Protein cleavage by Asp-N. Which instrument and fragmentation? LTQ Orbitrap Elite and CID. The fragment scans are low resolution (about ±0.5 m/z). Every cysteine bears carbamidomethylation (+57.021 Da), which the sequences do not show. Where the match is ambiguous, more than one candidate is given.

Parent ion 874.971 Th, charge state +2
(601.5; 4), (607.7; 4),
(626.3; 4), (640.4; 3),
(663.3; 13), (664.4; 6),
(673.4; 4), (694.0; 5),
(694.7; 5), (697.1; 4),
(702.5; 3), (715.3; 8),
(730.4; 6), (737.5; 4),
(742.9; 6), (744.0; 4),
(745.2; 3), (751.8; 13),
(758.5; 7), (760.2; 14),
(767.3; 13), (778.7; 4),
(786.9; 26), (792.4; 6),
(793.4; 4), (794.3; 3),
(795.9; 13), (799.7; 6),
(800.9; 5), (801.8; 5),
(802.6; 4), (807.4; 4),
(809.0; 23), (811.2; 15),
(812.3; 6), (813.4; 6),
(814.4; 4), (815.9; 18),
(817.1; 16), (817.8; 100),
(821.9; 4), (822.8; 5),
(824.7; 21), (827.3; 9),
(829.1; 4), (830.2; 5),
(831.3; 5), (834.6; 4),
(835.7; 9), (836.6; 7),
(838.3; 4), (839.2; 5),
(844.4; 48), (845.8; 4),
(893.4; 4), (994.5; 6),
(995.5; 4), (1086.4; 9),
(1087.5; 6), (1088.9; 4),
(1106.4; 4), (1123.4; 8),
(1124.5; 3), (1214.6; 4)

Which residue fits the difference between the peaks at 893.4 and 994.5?
The residue mass of threonine (T) is 101.0, which matches the gap of 101.1.

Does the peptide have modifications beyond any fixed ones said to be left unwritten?
No modifications to list.

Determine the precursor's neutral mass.
A neutral mass of 1747.927 Da follows from (m/z − 1.00728) × 2.

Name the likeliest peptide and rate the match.
DKLLRETTEKMRQT (confidence 99%)

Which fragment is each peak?
626.3 b_5; 663.3 y_5; 664.4 y_5 13C; 737.5 b_6-H2O; 792.4 y_6; 817.8 y_13^2+; 893.4 y_7; 994.5 y_8; 995.5 y_8 13C; 1086.4 b_9; 1087.5 b_9 13C; 1106.4 y_9-NH3; 1123.4 y_9; 1124.5 y_9 13C; 1214.6 b_10

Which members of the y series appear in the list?
y5, y6, y7, y8, y9 and y13.

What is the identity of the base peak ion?
m/z 817.8 represents y_13^2+, namely the last 13 residues (KLLRETTEKMRQT), charge 2+.

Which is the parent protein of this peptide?
Tropomyosin (cdc8, Q02088), residues 99 to 112.

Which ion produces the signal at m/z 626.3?
The signal at m/z 626.3 is annotated b_5: the first 5 residues (DKLLR), charge 1+.